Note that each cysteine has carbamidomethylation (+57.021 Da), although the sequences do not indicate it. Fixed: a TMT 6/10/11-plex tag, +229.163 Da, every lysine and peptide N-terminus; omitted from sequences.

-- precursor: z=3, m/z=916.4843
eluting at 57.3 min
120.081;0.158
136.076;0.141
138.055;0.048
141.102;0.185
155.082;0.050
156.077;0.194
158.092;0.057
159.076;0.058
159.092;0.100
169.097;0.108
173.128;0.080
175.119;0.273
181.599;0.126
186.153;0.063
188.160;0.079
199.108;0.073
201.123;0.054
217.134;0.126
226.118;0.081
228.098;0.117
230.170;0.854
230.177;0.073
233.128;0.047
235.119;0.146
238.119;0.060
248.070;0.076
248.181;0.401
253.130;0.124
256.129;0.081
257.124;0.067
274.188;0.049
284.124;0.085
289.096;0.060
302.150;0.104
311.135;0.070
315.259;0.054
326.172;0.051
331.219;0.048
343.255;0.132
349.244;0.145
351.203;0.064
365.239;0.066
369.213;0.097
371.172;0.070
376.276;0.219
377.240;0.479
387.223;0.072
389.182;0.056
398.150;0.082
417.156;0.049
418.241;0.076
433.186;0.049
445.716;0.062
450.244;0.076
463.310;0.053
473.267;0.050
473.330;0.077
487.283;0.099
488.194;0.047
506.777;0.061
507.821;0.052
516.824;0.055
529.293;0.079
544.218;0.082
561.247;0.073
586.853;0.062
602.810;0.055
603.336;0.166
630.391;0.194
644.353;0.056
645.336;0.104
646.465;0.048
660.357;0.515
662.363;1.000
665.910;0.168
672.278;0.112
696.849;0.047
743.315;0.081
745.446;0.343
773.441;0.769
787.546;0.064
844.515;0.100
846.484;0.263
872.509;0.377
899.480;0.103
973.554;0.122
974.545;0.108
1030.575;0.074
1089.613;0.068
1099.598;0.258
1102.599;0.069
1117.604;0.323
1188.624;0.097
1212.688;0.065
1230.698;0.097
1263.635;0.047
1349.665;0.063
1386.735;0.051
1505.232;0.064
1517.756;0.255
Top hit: FPEGLVTGSLPASCQQALPFGSVR
Match probability: 99%
Mods: only the fixed ones | Chemical formula: C120[13C]4H196N31[15N]O36S | Calculated mass: 2746.4315 Da | Mass error: -0.2 ppm | Cleavages seen: 17 of 23 | Species: Rattus norvegicus | Residues the ladder does not order: P2-E3, P11-A12, S13-C14, A17-L18, P19-F20, G21-S22
What each peak is: 120.081 (immonium F) | 141.102 (PA-28 internal) | 158.092 (y1-17) | 159.076 (TG internal) | 169.097 (PA internal) | 173.128 (VT-28 internal) | 175.119 (y1) | 201.123 (VT internal) | 230.170 (tag ion) | 238.119 (PAS-18 internal) | 248.070 (SC internal) | 256.129 (PAS internal) | 257.124 (QQ internal) | 274.188 (y2) | 284.124 (PEG internal) | 289.096 (CQ internal) | 302.150 (PFG internal) | 349.244 (a1) | 369.213 (SLPA internal) | 377.240 (b1) | 389.182 (PFGS internal) | 417.156 (CQQ internal) | 418.241 (y4) | 488.194 (CQQA internal) | 544.218 (PASCQ internal) | 603.336 (b3) | 644.353 (y6-18) | 645.336 (y6-17) | 660.357 (b4) | 662.363 (y6) | 672.278 (PASCQQ internal) | 745.446 (a5) | 773.441 (b5) | 844.515 (a6) | 846.484 (y8) | 872.509 (b6) | 973.554 (b7) | 974.545 (y9) | 1030.575 (b8) | 1089.613 (a9) | 1099.598 (b9-18) | 1102.599 (y10) | 1117.604 (b9) | 1212.688 (b10-18) | 1230.698 (b10) | 1349.665 (y12) | 1517.756 (y14)

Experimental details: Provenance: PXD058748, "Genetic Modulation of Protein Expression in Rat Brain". The sample material stems from Rattus norvegicus. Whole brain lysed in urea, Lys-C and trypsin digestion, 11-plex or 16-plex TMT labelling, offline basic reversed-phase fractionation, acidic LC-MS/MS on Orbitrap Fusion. Conditions of this sample: material: whole brain. Cleaved with trypsin. Precursors were fragmented using HCD; instrument: Orbitrap Fusion.